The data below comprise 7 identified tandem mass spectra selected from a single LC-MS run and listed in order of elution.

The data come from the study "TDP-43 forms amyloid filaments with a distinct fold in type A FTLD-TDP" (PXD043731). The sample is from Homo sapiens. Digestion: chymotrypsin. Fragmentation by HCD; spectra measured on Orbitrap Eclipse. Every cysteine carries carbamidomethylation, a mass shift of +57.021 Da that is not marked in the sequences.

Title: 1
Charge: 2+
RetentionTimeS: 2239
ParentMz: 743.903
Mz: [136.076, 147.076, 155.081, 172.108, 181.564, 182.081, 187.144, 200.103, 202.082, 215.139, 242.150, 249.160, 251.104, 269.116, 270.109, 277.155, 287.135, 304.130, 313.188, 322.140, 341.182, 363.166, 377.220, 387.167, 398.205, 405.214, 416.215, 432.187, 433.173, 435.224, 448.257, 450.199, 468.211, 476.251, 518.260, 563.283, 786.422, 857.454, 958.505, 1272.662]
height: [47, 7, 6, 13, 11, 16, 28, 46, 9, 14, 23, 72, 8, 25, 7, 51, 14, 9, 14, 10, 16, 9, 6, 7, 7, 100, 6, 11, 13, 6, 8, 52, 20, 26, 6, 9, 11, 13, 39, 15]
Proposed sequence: TISNITAGNRAQIQ - 0.90
Formula: C61H107N21O22 | Backbone bonds with an ion: 6 of 13 | Peptide ends: one end was not made by the enzyme
Ion assignments: y9 at 958.505, a2 at 187.144, y2-H2O at 242.150, y12 at 1272.662, b2 at 215.139, y8 at 857.454, y7 at 786.422, y1 at 147.076, b4-H2O at 398.205, b4 at 416.215

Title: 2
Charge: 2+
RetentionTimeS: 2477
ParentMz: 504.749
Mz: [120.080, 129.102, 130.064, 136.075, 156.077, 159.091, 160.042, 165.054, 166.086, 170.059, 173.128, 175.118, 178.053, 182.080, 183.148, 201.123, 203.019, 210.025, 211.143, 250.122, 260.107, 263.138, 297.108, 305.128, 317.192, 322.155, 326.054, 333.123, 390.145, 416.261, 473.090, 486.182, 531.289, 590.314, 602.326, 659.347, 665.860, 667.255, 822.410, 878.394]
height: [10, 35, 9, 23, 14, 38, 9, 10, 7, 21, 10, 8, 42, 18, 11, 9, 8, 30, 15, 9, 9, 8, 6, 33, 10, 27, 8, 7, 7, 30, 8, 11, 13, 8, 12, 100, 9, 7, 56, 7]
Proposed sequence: WYGADVAAR - 0.99
Formula: C46H65N13O13 | Backbone bonds with an ion: 7 of 8 | Protein: Arf-GAP with GTPase, ANK repeat and PH domain-containing protein 2 (AGAP2, Q99490) | Location: 1112-1120 | Peptide ends: one end was not made by the enzyme
Ion assignments: y7 at 659.347, y8 at 822.410, W immonium at 159.091, y4 at 416.261, a2 at 322.155, Y immonium at 136.075, y5 at 531.289, y6 at 602.326, y3 at 317.192, y1 at 175.118

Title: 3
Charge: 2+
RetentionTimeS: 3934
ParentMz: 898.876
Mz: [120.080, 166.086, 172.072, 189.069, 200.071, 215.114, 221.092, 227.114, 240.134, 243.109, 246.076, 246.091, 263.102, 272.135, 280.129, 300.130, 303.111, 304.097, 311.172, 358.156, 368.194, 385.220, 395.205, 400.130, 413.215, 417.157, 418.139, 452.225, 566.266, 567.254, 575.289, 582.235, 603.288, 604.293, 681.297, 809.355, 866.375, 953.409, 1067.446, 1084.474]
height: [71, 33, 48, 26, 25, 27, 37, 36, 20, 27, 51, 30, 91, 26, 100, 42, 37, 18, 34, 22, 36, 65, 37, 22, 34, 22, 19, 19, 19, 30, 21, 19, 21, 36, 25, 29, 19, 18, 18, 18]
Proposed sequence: GGGAGLGNNQGSNMGGGMNF - 0.90
Formula: C70H109N25O27S2 | Backbone bonds with an ion: 8 of 19 | Protein: TAR DNA-binding protein 43 (TARDBP, Q13148) | Location: 294-313 | Peptide ends: one end was not made by the enzyme
Ion assignments: y2 at 280.129, y2-NH3 at 263.102, F immonium at 120.080, a6 at 385.220, b3 at 172.072, b5 at 300.130, NMG internal at 303.111, b6-H2O at 395.205, b6 at 413.215, y1 at 166.086, b8-NH3 at 567.254, NM internal at 246.091, b10-NH3 at 809.355, b4 at 243.109, a4 at 215.114, a5 at 272.135, MG internal at 189.069, b9-NH3 at 681.297, b8-H2O at 566.266, b11-NH3 at 866.375, b7-H2O at 452.225, y6 at 582.235, b13 at 1084.474, b13-NH3 at 1067.446, b12-NH3 at 953.409

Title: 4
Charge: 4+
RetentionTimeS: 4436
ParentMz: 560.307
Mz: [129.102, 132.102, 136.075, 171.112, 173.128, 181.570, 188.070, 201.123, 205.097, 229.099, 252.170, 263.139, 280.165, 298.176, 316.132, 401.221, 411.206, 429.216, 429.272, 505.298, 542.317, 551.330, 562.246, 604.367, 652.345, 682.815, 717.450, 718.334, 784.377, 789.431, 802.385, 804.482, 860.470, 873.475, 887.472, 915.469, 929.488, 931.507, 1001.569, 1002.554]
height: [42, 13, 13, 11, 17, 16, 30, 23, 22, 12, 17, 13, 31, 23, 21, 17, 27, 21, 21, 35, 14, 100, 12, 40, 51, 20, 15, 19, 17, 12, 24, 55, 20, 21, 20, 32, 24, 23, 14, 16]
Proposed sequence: LGLPGDEVDNKVKGAAGRTDLL - 0.90
Formula: C96H164N28O33 | Backbone bonds with an ion: 6 of 21 | Protein: DNA-dependent protein kinase catalytic subunit (PRKDC, P78527) | Location: 2705-2726 | Peptide ends: one end was not made by the enzyme
Ion assignments: y19+++ at 652.345, y18++ at 929.488, y9 at 873.475, y11-NH3++ at 542.317, y10 at 1001.569, y1 at 132.102, b2 at 171.112

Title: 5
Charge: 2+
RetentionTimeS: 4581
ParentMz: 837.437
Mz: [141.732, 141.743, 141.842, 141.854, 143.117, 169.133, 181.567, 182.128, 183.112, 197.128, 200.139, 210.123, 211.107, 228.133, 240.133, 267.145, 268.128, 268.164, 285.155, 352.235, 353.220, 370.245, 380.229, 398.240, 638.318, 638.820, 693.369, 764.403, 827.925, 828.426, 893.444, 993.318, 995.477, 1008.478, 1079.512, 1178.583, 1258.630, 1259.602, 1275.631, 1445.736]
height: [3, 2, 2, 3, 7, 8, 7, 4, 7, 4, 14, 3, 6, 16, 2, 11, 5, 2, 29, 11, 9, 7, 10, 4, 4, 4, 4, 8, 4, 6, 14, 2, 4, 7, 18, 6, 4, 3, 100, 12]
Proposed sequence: QVGIPVADEAGQRLGY at M+1 - 0.99
Formula: C73H117N21O24 | Backbone bonds with an ion: 9 of 15 | Protein: Sideroflexin-3 (SFXN3, Q9BWM7) | Location: 201-216
Ion assignments: y12 at 1275.631, b3 at 285.155, y10 at 1079.512, b2 at 228.133, y8 at 893.444, a2 at 200.139, y14 at 1445.736, b3-H2O at 267.145, b4-H2O at 380.229, PV-CO internal at 169.133, y7 at 764.403, a4 at 370.245, y9 at 1008.478, b2-NH3 at 211.107, y11 at 1178.583, prec-NH3++ at 828.426, b3-NH3 at 268.128, b4 at 398.240, y6 at 693.369, y12++ M+1 at 638.820, PV internal at 197.128, y12++ at 638.318, prec-H2O++ at 827.925, b2-H2O at 210.123, GIP internal at 268.164

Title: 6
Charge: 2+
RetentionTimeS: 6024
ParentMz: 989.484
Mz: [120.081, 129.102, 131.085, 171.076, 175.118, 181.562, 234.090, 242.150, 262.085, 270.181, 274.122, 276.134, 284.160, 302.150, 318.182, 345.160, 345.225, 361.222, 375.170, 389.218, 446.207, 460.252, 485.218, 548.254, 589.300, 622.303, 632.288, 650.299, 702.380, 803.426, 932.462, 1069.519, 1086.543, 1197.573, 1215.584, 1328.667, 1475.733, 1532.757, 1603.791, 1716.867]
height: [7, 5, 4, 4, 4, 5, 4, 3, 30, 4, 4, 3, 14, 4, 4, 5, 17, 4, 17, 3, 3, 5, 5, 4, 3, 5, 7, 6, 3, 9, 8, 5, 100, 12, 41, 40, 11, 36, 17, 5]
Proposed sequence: TCLAGFIEPGETIEDAVR - 0.99
Formula: C85H136N22O30S | Backbone bonds with an ion: 14 of 17 | Protein: NAD-capped RNA hydrolase NUDT12 (NUDT12, Q9BQG2) | Location: 351-368 | Peptide ends: one end was not made by the enzyme
Ion assignments: y10 at 1086.543, y11 at 1215.584, y12 at 1328.667, y14 at 1532.757, b2 at 262.085, y3 at 345.225, b3 at 375.170, y15 at 1603.791, y11-H2O at 1197.573, y13 at 1475.733, y7 at 803.426, y8 at 932.462, b6-H2O at 632.288, F immonium at 120.081, b6 at 650.299, y16 at 1716.867, y4 at 460.252, CLA internal at 345.160, a6 at 622.303, b5-H2O at 485.218, y10-NH3 at 1069.519, y1 at 175.118, CL internal at 274.122, a2 at 234.090, GFI internal at 318.182, b4 at 446.207, y6 at 702.380, LAG internal at 242.150, y5 at 589.300, AGF internal at 276.134, LAGF internal at 389.218

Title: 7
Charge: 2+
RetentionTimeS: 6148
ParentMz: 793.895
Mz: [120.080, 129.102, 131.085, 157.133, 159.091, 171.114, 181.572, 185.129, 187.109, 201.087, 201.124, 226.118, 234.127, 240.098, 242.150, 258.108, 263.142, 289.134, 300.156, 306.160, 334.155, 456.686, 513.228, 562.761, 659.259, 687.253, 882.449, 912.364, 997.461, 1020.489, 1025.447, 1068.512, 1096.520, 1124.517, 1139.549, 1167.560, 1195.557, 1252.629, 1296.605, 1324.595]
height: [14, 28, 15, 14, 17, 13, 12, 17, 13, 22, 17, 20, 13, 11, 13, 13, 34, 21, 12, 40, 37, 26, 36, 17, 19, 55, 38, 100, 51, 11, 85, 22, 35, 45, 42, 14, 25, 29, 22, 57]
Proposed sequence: WFIAADGGPRVSFY at M+1 - 0.90
Formula: C77H104N18O19 | Backbone bonds with an ion: 5 of 13 | Protein: Sarcoplasmic/endoplasmic reticulum calcium ATPase 2 (ATP2A2, P16615) | Location: 854-867
Ion assignments: y9 at 997.461, y11 at 1139.549, a2 at 306.160, y8 at 882.449, b2 at 334.155, y12 at 1252.629, y10 at 1068.512, W immonium at 159.091, F immonium at 120.080, AAD internal at 258.108